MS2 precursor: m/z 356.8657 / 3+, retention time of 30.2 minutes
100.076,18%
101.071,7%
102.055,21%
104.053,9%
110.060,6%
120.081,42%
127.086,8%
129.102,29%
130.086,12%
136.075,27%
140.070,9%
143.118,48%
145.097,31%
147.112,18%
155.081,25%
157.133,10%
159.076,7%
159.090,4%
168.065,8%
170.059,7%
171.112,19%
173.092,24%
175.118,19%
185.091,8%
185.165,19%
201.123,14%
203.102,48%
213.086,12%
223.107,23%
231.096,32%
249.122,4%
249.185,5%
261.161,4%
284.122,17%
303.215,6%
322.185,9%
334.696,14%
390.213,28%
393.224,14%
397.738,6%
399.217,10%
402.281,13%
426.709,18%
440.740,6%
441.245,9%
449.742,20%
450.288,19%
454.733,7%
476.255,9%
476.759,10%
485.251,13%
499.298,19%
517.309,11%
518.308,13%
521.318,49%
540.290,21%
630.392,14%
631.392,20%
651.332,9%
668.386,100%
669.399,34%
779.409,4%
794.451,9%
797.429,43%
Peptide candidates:
- VATEFAFRK (0.99)
Mass error: -1.0 ppm
Explained intensity: 42%
Protein: Tektin-2 (TEKT2, Q9UIF3)
Position in protein: 259-267
Neutral mass: 1067.575 Da
Matched peaks:
E immonium: 102.055
F immonium: 120.081
y1-H2O: 129.102
y1-NH3: 130.086
a2: 143.118
y1: 147.112
b2: 171.112
y4++: 261.161
y2: 303.215
y5++: 334.696
y6-H2O++: 390.213
y6++: 399.217
y7-H2O++: 440.740
y7++: 449.742
y8-H2O++: 476.255
y8-H2O++ 13C: 476.759
y4: 521.318
y5: 668.386
y6: 797.429

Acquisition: The sample was obtained from Homo sapiens. The sample: material: ejaculated spermatozoa. The digesting enzyme was trypsin. Precursors were fragmented using HCD.